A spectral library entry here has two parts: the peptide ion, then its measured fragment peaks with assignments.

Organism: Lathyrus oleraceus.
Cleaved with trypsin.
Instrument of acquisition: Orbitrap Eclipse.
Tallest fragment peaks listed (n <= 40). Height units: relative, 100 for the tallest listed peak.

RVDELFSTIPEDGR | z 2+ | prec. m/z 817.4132
175.118:13 <y1>
213.123:10
232.140:100 <y2>
241.118:11
246.156:12
251.102:40
279.097:10
347.167:15 <y3>
359.240:10
369.177:9
371.204:37 <b3>
500.246:11 <b4>
556.236:15 <y5-NH3>
572.352:11
573.262:14 <y5>
612.804:8
620.818:19
621.319:65
687.378:12
758.414:12
795.398:12
808.405:23 <parent-H2O(2+)>
808.898:84 <parent-NH3(2+)>
872.456:28
873.459:37
874.430:8 <y8>
948.475:9 <b8>
983.496:13
1000.512:23
1001.516:36
1033.562:12 <a9>
1061.559:28 <b9>
1134.579:13 <y10>
1144.573:14
1164.595:9
1240.626:21
1241.629:64
1263.618:32 <y11>
1287.655:14 <b11>
1402.678:72 <b12>
Confidence: confident

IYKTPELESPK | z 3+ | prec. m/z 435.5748
120.080:11
129.101:82 <y1-H2O>
130.085:15 <y1-NH3>
136.075:100 <immonium Y>
147.112:26 <y1>
175.118:20
207.112:28
218.149:19
224.139:8
227.102:8
235.107:9
244.165:24 <y2>
249.159:13 <a2>
254.155:23
292.165:28
293.113:15
325.162:44
331.197:16 <y3>
331.235:14
343.172:7 <y6-NH3(2+)>
378.700:20
393.213:14 <internal YKT>
400.214:12 <y7(2+)>
422.215:10
439.241:16
460.275:13
507.302:9
573.324:17 <y5>
592.320:36
623.340:20
635.362:15
636.349:47
659.340:13
663.357:19
707.384:27
751.399:15
756.393:15
799.420:69 <y7>
882.455:9 <y8-H2O>
900.468:46 <y8>
Confidence: confident